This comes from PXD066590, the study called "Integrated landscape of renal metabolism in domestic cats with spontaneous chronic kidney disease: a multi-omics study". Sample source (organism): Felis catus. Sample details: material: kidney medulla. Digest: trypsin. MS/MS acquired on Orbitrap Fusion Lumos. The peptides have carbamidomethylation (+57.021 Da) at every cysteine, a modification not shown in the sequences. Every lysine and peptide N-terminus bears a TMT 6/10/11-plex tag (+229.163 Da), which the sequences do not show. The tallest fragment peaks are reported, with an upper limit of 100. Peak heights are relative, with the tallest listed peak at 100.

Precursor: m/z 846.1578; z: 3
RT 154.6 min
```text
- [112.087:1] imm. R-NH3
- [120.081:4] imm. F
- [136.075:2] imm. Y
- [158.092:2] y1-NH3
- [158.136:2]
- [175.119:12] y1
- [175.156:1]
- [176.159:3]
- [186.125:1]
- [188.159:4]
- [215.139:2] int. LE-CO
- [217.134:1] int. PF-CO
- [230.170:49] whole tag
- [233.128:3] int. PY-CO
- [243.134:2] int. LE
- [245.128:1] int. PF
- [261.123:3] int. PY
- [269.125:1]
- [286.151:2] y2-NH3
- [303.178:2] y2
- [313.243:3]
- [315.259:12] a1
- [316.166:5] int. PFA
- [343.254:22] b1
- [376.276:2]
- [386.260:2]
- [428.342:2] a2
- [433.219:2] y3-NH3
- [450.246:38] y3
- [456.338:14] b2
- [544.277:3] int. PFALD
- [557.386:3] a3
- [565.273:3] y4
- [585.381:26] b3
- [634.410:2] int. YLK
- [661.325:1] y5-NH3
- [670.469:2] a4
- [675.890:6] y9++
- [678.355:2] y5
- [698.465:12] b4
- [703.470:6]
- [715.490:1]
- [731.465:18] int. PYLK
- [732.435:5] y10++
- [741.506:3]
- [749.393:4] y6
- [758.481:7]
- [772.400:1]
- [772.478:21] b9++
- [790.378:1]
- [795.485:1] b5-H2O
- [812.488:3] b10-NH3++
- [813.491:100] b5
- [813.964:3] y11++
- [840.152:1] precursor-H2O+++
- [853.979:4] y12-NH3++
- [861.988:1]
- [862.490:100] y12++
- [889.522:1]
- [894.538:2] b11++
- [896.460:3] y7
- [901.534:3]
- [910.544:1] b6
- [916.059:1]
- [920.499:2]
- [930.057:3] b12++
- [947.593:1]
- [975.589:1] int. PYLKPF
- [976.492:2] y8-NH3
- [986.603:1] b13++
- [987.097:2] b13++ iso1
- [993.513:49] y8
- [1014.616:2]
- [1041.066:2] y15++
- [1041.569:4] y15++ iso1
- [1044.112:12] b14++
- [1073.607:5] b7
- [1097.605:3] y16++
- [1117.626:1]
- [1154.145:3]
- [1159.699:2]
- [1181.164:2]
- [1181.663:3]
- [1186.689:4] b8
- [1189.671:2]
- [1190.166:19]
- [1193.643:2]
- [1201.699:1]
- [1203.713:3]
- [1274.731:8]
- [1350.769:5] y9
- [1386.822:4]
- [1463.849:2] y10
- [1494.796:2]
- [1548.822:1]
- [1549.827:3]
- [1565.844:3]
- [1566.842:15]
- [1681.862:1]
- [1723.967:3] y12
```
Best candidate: LLELDPYLKPFALDFQR
Confidence: 99%
Mods: only the fixed ones | Chemical formula: C116[13C]8H192N24[15N]2O30 | Mass error: +0.4 ppm | Intensity explained: 83% | Backbone bonds with an ion: 16 of 16 | Source protein: 1,4-alpha-glucan-branching enzyme (GBE1, Q6T308) | Order not fixed by the main ion series: none